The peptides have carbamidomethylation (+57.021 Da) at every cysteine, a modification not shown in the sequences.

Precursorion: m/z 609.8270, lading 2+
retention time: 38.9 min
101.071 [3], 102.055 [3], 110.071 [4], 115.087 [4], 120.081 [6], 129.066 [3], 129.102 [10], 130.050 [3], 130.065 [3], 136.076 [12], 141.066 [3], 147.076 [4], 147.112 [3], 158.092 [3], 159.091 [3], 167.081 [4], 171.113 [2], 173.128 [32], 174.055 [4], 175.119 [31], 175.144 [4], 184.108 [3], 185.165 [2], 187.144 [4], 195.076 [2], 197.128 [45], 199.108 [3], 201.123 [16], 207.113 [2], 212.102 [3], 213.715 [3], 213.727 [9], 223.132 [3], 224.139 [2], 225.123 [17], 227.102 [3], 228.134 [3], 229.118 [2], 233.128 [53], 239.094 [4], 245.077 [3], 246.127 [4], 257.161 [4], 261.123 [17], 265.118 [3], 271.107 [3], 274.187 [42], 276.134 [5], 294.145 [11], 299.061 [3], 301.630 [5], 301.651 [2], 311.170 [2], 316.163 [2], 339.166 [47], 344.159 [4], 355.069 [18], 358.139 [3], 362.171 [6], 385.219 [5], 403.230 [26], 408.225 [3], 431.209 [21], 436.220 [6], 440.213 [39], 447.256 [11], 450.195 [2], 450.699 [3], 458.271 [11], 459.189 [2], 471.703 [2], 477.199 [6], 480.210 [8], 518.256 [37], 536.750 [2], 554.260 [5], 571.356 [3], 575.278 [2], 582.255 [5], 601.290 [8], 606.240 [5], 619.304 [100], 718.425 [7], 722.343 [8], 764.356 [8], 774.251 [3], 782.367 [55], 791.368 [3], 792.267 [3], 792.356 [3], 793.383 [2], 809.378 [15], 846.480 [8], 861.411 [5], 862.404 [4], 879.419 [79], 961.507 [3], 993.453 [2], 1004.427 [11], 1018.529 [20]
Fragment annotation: 120.081 (imm. F); 158.092 (y1-NH3); 173.128 (a2); 175.119 (y1); 201.123 (b2); 458.271 (y4); 571.356 (y5); 718.425 (y6); 846.480 (y8); 961.507 (y9); 1018.529 (y10)
Call: SIGN(deam)GAFLPVSR, 0.65
Observed mass: 1217.639 Da

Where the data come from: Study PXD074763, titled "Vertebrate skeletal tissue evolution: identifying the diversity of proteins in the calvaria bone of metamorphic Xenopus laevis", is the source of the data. The sample analysed here came from Xenopus laevis. Sample conditions: material: calvaria bone (frontoparietal); time: stage NF60 (metamorphic tadpole). Proteolysis: trypsin. The mass spectrometer used was Q Exactive HF-X, with HCD as the fragmentation method.